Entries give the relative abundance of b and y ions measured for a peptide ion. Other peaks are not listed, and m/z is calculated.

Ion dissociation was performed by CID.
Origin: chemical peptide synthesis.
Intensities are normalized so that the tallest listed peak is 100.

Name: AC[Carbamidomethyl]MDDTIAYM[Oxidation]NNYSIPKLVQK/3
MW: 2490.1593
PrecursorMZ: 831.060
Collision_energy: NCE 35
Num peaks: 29
356.739 2 y6++
363.116 2 b3+
413.281 1 y7++
456.797 2 y8++
478.142 2 b4+
487.324 2 y4+
538.329 3 y9++
593.169 4 b5+
595.351 2 y10++
615.419 1 y5+
652.372 4 y11++
694.217 8 b6+
712.472 13 y6+
725.890 11 y12++
807.301 48 b7+
842.940 44 y14++
878.338 6 b8+
899.482 19 y15++
912.588 4 y8+
950.006 16 y16++
1007.519 16 y17++
1041.402 4 b9+
1065.033 35 y18++
1075.651 9 y9+
1130.553 100 y19++
1173.034 5 b20++
1188.437 2 b10+
1189.694 1 y10+
1303.737 1 y11+

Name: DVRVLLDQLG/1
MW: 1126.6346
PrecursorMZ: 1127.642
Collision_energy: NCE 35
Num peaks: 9
371.204 1 b3+
470.272 1 b4+
583.356 1 b5+
696.440 30 b6+
811.467 78 b7+
913.547 3 y8+
939.526 4 b8+
1012.615 100 y9+
1052.610 4 b9+

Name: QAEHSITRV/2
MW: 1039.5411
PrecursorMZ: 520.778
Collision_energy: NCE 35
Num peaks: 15
200.103 5 b2+
274.187 4 y2+
329.146 10 b3+
356.709 12 y6++
375.235 18 y3+
421.230 19 y7++
456.749 10 y8++
462.238 100 b8++
466.204 9 b4+
488.319 20 y4+
553.237 5 b5+
575.351 40 y5+
666.321 6 b6+
712.410 29 y6+
841.453 19 y7+

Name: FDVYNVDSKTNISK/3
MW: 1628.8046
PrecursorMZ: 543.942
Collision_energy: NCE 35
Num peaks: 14
263.103 16 b2+
362.171 4 b3+
389.227 8 y7++
446.740 2 y8++
496.275 2 y9++
525.234 1 b4+
553.296 8 y10++
562.320 2 y5+
634.828 50 y11++
684.362 100 y12++
742.357 27 b13++
777.446 1 y7+
853.373 2 b7+
892.473 2 y8+

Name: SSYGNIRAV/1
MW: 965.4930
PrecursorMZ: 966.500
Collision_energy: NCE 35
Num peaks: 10
345.224 7 y3+
458.309 8 y4+
509.199 6 b5+
572.352 3 y5+
622.283 18 b6+
629.373 8 y6+
778.384 100 b7+
792.436 15 y7+
849.421 29 b8+
879.468 5 y8+

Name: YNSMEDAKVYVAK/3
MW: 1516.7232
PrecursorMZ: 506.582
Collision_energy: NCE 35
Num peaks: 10
278.114 12 b2+
389.745 34 y7++
447.258 3 y8++
480.282 2 y4+
511.779 5 y9++
577.300 9 y10++
579.350 3 y5+
620.816 100 y11++
677.837 14 y12++
740.256 4 b6+

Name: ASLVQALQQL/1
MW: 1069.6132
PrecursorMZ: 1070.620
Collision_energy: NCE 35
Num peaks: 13
371.229 3 b4+
388.219 3 y3+
499.287 5 b5+
501.303 3 y4+
570.325 14 b6+
572.340 12 y5+
683.409 46 b7+
700.399 20 y6+
799.467 5 y7+
811.467 69 b8+
912.551 4 y8+
939.526 100 b9+
999.583 1 y9+